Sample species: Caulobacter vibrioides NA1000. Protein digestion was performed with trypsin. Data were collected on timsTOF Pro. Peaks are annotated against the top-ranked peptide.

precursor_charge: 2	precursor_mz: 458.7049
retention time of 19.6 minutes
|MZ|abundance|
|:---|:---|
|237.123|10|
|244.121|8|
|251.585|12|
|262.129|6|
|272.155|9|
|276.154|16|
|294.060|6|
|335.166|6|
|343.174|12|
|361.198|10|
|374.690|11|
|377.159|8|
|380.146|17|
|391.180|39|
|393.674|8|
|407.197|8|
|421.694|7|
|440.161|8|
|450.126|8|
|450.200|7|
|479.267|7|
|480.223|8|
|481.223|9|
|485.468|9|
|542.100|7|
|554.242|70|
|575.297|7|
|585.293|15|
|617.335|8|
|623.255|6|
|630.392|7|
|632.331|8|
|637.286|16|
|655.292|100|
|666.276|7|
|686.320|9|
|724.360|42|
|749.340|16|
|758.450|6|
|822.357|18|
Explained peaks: 276.15 (y2), 391.18 (y3), 554.24 (y4), 655.29 (y5), 637.29 (y5-H2O), 623.26 (b6-H2O), 450.20 (parent-NH3^2), 380.15 (internal TYD)
Candidate sequences:
1. GGFTYDKE, 0.98
PTMs: none; Theoretical neutral mass: 915.3974 Da; Explained intensity: 46%; Cleavages seen: 4 of 7; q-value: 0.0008; Species: Caulobacter vibrioides; Peptide ends: one end was not made by the enzyme; Residues whose order the peaks leave open: G1-F3, K7-E8